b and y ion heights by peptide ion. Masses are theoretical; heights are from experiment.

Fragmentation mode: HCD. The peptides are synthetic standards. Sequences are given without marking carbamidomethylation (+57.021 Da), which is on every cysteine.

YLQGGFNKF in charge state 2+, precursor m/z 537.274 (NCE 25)
[
166.086		0.26 (y1),
277.155		0.68 (b2),
294.181		0.14 (y2),
399.201		0.24 (y7²⁺),
405.213		0.23 (b3),
408.224		0.08 (y3),
454.735		0.05 (b8²⁺),
462.235		0.04 (b4),
519.256		0.03 (b5),
555.293		0.05 (y4),
612.314		0.11 (y5),
666.325		0.03 (b6),
669.336		0.82 (y6),
780.367		0.63 (b7),
797.394		1.00 (y7),
908.462		0.07 (b8),
910.478		0.20 (y8)
]

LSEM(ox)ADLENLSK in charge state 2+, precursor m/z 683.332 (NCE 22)
[
147.113		0.14 (y1),
201.123		0.25 (b2),
234.145		0.51 (y2),
330.166		0.15 (b3),
347.229		0.14 (y3),
461.272		0.34 (y4),
477.201		0.26 (b4),
518.753		0.20 (y9²⁺),
548.238		0.19 (b5),
583.274		1.00 (y10²⁺),
590.314		0.38 (y5),
626.790		0.71 (y11²⁺),
663.265		0.16 (b6),
703.398		0.25 (y6),
776.349		0.08 (b7),
818.425		0.40 (y7),
889.463		0.40 (y8),
905.392		0.06 (b8),
1019.435		0.05 (b9),
1036.498		0.27 (y9),
1132.519		0.09 (b10),
1165.541		0.15 (y10),
1219.551		0.03 (b11),
1252.573		0.12 (y11)
]

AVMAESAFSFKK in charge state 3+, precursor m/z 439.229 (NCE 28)
[
147.113		0.32 (y1),
171.113		0.63 (b2),
255.158		0.02 (y4²⁺),
275.208		0.22 (y2),
302.153		0.07 (b3),
328.692		0.08 (y5²⁺),
364.211		0.02 (y6²⁺),
373.190		0.02 (b4),
407.727		0.14 (y7²⁺),
422.276		0.12 (y3),
472.248		0.18 (y8²⁺),
507.766		0.64 (y9²⁺),
509.308		0.39 (y4),
573.287		1.00 (y10²⁺),
622.821		0.06 (y11²⁺),
656.377		0.42 (y5),
727.414		0.34 (y6),
814.446		0.95 (y7),
943.488		0.79 (y8),
1014.525		0.64 (y9)
]

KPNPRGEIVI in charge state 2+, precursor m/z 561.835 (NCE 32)
[
132.102		0.16 (y1),
226.155		0.08 (b2),
231.170		0.16 (y2),
340.198		0.03 (b3),
390.212		0.15 (b7²⁺),
446.754		0.35 (b8²⁺),
496.288		0.75 (b9²⁺),
497.788		0.19 (y9²⁺),
593.352		0.04 (b5),
779.416		0.11 (b7),
783.472		0.21 (y7),
892.500		0.26 (b8),
897.515		0.26 (y8),
991.568		0.15 (b9),
994.568		1.00 (y9)
]

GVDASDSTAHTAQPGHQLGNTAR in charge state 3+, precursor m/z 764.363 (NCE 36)
[
157.097		0.39 (b2),
175.119		0.09 (y1),
272.124		0.50 (b3),
448.738		0.06 (y8²⁺),
518.268		0.22 (y5),
525.776		0.25 (y10²⁺),
631.352		0.35 (y6),
744.377		0.23 (y14²⁺),
759.411		0.40 (y7),
830.419		0.05 (y16²⁺),
873.935		0.07 (y17²⁺),
931.449		0.04 (y18²⁺),
953.491		0.08 (y9),
974.965		0.15 (y19²⁺),
1050.544		1.00 (y10),
1067.997		0.15 (y21²⁺),
1178.603		0.18 (y11),
1249.640		0.28 (y12),
1350.687		0.22 (y13)
]